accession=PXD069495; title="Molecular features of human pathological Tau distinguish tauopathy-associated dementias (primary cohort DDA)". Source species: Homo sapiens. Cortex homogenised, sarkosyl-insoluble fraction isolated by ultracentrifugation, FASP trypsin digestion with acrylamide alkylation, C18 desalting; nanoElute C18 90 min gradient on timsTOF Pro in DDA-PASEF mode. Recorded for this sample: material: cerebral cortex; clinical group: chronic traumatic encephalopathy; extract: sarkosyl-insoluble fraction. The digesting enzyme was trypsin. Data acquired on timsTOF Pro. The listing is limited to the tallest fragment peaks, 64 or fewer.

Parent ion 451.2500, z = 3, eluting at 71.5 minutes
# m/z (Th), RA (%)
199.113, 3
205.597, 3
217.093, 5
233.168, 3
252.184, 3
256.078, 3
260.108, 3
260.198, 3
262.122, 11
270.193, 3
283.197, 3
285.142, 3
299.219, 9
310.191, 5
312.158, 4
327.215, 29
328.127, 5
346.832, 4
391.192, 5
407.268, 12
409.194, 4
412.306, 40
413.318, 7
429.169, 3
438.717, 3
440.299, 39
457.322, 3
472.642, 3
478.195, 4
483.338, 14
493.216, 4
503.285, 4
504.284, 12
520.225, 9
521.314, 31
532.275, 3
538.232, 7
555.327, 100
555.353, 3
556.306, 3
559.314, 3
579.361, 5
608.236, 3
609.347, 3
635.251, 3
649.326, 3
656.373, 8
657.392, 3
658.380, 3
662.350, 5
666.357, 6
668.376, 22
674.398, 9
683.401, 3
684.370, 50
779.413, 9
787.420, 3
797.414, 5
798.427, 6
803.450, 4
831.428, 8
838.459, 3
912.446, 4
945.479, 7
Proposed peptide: RLGLDEFNFIK
Confidence: confident, 99%
Chemical formula: C63H98N16O17; Matched intensity: 70%; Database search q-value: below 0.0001; Organism: Homo sapiens; Precursor neutral mass: 1350.728 Da; Order not shown by the fragments: R1-L2, I10-K11
Labelled peaks: 252.184 is b2-18; 260.198 is y2; 270.193 is b2; 299.219 is a3; 310.191 is b3-17; 327.215 is b3; 407.268 is y3; 412.306 is a4; 440.299 is b4; 504.284 is y4-17; 521.314 is y4; 538.232 is internal-EFNF; 555.327 is b5; 656.373 is a6; 666.357 is b6-18; 668.376 is y5; 684.370 is b6; 779.413 is y6-18; 797.414 is y6; 831.428 is b7; 912.446 is y7; 945.479 is b8